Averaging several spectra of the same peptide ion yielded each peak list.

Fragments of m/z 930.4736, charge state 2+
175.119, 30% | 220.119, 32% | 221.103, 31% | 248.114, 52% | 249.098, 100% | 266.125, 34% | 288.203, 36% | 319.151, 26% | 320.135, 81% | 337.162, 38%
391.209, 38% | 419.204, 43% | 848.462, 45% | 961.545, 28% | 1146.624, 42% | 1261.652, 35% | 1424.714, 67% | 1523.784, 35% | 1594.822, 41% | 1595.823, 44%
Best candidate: QHAVYDNAIGFNIELR, probability 99%
PTMs: none; Chemical formula: C83H126N24O25; Share of listed intensity explained: 89%; Protein's organism: Escherichia coli; Residues the ladder does not order: Q1-H2, N7-A8, G10-E14
Ion assignments: b2-NH3 249.098, b3-NH3 320.135, y12 1424.714, b2-H2O 248.114, y7 848.462, y14 13C 1595.823, b4-NH3 419.204, y10 1146.624, y14 1594.822, b3 337.162, y2 288.203, y13 1523.784, y11 1261.652, b2 266.125, y1 175.119, y8 961.545, b3-H2O 319.151

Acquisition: The specimen is from Escherichia coli. Fragmentation: HCD.